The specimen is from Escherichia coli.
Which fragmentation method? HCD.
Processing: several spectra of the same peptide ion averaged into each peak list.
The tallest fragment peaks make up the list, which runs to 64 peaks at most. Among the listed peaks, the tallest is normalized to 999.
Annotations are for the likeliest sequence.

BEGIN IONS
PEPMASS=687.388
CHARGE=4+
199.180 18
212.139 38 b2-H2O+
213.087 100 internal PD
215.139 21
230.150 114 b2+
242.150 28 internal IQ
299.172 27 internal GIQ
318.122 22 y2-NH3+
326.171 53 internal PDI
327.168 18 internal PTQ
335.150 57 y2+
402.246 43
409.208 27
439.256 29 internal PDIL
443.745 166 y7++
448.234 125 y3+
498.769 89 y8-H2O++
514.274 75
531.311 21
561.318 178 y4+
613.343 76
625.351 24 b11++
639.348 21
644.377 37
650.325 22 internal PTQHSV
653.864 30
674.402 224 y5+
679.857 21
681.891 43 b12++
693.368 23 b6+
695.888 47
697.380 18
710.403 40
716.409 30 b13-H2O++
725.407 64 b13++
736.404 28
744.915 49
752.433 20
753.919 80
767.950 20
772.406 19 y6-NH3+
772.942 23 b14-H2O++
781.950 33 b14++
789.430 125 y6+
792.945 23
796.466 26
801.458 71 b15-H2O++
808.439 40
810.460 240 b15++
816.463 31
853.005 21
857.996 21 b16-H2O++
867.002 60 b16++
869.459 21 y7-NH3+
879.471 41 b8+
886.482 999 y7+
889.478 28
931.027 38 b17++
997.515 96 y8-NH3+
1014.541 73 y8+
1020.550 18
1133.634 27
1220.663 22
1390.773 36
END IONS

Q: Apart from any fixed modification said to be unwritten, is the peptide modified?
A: Yes, the peptide bears carbamidomethylation on C23.

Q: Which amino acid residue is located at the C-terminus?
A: Residue: arginine (R).

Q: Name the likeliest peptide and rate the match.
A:
#1 TKPTQHSVKELLSIGIQPDILIC(+57.02)R (0.99)

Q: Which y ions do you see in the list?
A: y2, y3, y4, y5, y6, y7 and y8.

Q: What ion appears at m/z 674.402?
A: The peak at m/z 674.402 comes from y5+, that is, the last 5 residues (ILICR), charge 1+.

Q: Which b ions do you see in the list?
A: b2, b6, b8, b11, b12, b13, b14, b15, b16 and b17.

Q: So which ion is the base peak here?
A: m/z 886.482 represents y7+, namely the last 7 residues (PDILICR), charge 1+.